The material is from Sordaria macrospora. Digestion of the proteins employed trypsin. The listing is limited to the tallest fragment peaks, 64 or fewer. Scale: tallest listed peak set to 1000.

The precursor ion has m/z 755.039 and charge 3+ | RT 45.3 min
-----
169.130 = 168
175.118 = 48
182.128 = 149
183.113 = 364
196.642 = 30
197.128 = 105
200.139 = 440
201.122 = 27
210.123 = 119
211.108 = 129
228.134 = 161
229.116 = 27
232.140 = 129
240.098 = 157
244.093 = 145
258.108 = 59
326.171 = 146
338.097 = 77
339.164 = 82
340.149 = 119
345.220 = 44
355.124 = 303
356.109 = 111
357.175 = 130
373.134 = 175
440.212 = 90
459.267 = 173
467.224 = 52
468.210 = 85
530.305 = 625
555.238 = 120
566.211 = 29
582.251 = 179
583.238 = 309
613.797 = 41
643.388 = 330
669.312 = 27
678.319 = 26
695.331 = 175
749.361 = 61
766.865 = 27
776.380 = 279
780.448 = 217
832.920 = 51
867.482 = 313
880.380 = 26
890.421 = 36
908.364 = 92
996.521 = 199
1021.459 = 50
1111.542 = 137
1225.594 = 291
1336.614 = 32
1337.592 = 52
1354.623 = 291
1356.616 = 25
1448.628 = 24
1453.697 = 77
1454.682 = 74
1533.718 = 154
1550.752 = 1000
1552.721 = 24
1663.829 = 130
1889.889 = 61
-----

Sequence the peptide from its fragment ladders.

The precursor at m/z 755.039 with charge 3+ has a neutral mass of 2262.095 Da.

Take water plus a proton (19.018) as the start and read the y series from the C-terminus:
y1 175.118: +156.100 = R
y2 232.140: +57.022 = G
y3 345.220: +113.080 = L/I
y4 459.267: +114.047 = N
y5 530.305: +71.038 = A
y6 643.388: +113.083 = L/I
y7 780.448: +137.060 = H
y8 867.482: +87.034 = S
y9 996.521: +129.039 = E
y10 1111.542: +115.021 = D
y11 1225.594: +114.052 = N
y12 1354.623: +129.029 = E
y13 1453.697: +99.074 = V
y14 1550.752: +97.055 = P
y15 1663.829: +113.077 = L/I
From the last y ion up to MH+: 599.27 = a gap, left open

The b-ion series, read from the N-terminus, with a start of 1.007 (one proton):
b2 228.134: +227.127 = possibly A + R, or L/I + N, or Q + V
b3 357.175: +129.041 = E

Given the precursor mass, the b ion at 357.175 and the y ion at 1663.829 break bonds that are 243.11 apart: possibly D + K, or G + W

Partial sequence: <gap 227.127>E<gap 243.11>LPVENDESHLANLGR. Each L may be isoleucine.

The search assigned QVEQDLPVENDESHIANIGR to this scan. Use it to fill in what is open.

Gap 227.127 -> QV (227.127)
Gap 243.11 -> QD (243.086)
The whole peptide comes to 2262.088 Da, against 2262.095 measured.

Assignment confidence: 99%
Matched peaks: 175.118 y1+; 232.140 y2+; 345.220 y3+; 459.267 y4+; 530.305 y5+; 643.388 y6+; 780.448 y7+; 867.482 y8+; 996.521 y9+; 1111.542 y10+; 1225.594 y11+; 1354.623 y12+; 1453.697 y13+; 1550.752 y14+; 1663.829 y15+; 228.134 b2+; 357.175 b3+; 1336.614 y12-H2O+; 1337.592 y12-NH3+; 669.312 y12-NH3++; 1533.718 y14-NH3+; 766.865 y14-H2O++; 1889.889 y17-NH3+; 210.123 b2-H2O+; 211.108 b2-NH3+; 339.164 b3-H2O+; 340.149 b3-NH3+; 467.224 b4-H2O+; 468.210 b4-NH3+; 582.251 b5-H2O+; 583.238 b5-NH3+; 695.331 b6-H2O+; 200.139 a2+; 749.361 prec-NH3+++; 197.128 internal PV; 201.122 internal VE-CO; 229.116 internal VE; 240.098 internal EQ-H2O; 244.093 internal QD; 258.108 internal EQ; 326.171 internal DLP; 355.124 internal EQD-H2O; 373.134 internal EQD; 440.212 internal PVEN; 555.238 internal PVEND